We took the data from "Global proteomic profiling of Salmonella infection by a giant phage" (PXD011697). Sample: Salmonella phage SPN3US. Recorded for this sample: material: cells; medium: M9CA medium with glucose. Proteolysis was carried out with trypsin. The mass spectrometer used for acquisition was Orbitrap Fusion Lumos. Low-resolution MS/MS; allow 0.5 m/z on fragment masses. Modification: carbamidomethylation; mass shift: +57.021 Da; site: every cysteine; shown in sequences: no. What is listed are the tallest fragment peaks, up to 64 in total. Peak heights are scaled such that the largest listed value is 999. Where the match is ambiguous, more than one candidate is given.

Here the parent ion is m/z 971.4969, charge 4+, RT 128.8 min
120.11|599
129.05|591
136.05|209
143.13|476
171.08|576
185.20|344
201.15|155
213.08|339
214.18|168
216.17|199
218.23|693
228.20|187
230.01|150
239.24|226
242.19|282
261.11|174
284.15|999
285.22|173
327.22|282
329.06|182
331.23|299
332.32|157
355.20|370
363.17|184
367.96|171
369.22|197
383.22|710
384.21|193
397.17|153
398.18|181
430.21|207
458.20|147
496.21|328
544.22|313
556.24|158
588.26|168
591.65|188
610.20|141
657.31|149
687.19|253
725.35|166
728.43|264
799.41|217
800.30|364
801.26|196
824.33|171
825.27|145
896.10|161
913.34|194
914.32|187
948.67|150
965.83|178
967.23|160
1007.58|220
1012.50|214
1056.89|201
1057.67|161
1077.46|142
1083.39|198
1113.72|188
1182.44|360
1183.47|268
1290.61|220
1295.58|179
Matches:
- AVIVLDENDNVIFSQLVDEITHEPDYDAALNVLKA - 99%
Molecular formula: C173H272N42O59; Monoisotopic mass: 3881.9575 Da; Error: +0.3 ppm; Matched intensity: 51%; Backbone bonds with an ion: 18 of 34
Ions assigned:
120.11: imm(F)
136.05: imm(Y)
143.13: a2
171.08: b2
218.23: y2
284.15: b3
331.23: y3
355.20: a4
383.22: b4
384.21: b4+i
430.21: y4
496.21: b5
544.22: y5
657.31: y6
728.43: y7
799.41: y8
967.23: precursor-H2O^4
1007.58: y18^2
1056.89: y19^2
1077.46: y10
1083.39: b10
1113.72: y20^2
1182.44: b11
1183.47: b11+i
1295.58: b12